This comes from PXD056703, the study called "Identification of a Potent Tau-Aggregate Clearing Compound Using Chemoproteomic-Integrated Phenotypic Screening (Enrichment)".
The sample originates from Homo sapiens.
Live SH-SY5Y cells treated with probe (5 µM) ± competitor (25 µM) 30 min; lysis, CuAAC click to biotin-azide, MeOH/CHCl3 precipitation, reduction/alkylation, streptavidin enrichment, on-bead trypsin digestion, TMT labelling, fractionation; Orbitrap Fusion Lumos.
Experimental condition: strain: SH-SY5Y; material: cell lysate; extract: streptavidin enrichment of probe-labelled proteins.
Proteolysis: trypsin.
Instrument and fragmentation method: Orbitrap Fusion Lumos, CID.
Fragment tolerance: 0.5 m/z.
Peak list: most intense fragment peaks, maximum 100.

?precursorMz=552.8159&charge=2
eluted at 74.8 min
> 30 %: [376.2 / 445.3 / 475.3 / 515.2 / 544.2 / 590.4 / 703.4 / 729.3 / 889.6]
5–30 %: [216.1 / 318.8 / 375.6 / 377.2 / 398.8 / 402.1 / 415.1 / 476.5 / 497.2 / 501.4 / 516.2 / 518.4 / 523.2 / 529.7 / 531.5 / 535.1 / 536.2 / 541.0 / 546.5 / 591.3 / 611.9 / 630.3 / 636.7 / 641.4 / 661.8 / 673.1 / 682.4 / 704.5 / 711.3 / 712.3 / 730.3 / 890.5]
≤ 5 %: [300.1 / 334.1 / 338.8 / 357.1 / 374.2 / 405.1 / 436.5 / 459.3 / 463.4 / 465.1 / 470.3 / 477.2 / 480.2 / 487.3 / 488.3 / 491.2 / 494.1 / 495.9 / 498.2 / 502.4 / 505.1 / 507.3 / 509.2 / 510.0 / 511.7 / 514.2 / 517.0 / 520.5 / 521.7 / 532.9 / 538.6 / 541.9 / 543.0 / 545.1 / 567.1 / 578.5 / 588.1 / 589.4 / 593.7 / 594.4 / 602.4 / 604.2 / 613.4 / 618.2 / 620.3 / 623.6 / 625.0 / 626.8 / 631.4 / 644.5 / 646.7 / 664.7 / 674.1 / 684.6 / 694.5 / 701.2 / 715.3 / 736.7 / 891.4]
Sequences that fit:
  SQWLDVK(+229.16)	99%
Formula: C48[13C]4H82N11[15N]O14 | Monoisotopic mass: 1103.6178 Da | Mass error: -0.5 ppm | Bond coverage: 5 of 6 | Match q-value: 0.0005 | From protein: Glutathione S-transferase Mu 3 (GSTM3, P21266) | Observed mass: 1103.617 Da | Order not shown by the fragments: S1-Q2
Assignments: 376.2 = y1, 475.3 = y2, 590.4 = y3, 703.4 = y4, 889.6 = y5, 445.3 = y5(2+), 216.1 = b2, 402.1 = b3, 515.2 = b4, 630.3 = b5, 729.3 = b6, 711.3 = b6-H2O, 374.2 = a3, 544.2 = precursor-H2O(2+), 377.2 = y1 M+1, 516.2 = b4 M+1, 591.3 = y3 M+1, 631.4 = b5 M+1, 704.5 = y4 M+1, 730.3 = b6 M+1, 890.5 = y5 M+1